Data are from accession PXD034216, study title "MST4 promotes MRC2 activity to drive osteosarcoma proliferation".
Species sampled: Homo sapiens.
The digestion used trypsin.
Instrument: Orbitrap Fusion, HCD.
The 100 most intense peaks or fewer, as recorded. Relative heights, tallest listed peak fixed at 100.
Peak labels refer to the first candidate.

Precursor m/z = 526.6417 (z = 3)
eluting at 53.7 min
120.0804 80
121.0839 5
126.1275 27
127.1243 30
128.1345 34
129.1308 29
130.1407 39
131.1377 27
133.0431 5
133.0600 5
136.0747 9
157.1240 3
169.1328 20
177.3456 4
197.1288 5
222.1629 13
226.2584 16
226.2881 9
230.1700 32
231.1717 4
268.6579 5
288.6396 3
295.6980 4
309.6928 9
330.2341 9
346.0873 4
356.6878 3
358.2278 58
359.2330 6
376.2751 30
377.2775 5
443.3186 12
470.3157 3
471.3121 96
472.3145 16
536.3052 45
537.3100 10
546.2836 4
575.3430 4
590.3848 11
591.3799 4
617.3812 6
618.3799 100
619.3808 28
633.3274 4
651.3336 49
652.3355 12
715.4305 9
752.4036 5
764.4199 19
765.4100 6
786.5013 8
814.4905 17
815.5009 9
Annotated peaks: 376.28: y1 +K(+229.16); 536.31: y2 +C(+57.02); 268.66: y2^2; 651.33: y3 +D; 764.42: y4 +L; 358.23: b1 +(+229.16)-Q; 471.31: b2 +I; 618.38: b3 +F; 715.43: b4 +P; 633.33: y3-H2O; 330.23: a1; 443.32: a2; 590.38: a3; 169.13: internal PV-CO; 197.13: internal PV; 120.08: F immonium; 133.04: C(cam) immonium; 230.17: tag ion; 126.13: tag reporter; 127.12: tag reporter; 128.13: tag reporter; 129.13: tag reporter; 130.14: tag reporter; 131.14: tag reporter; 121.08: F immonium iso1; 231.17: tag ion iso1; 359.23: b1 iso1; 377.28: y1 iso1; 472.31: b2 iso1; 537.31: y2 iso1; 619.38: b3 iso1; 652.34: y3 iso1
Ranked matches:
1) (+229.16)-QIFPVLDC(+57.02)K(+229.16) [0.99]
Modified residues: a TMT 6/10/11-plex tag on the N-terminus, carbamidomethylation on C8 and a TMT 6/10/11-plex tag on K9
Molecular formula: C67[13C]8H122N14[15N]2O18S
Theoretical neutral mass: 1576.9053 Da
Precursor mass error: -1.3 ppm
Bond coverage: 8 of 8
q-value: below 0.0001
Source protein: ATP-dependent RNA helicase SUPV3L1, mitochondrial (SUPV3L1, Q8IYB8)
Organism: Homo sapiens
Observed mass: 1576.903 Da
Stretches of unproven order: none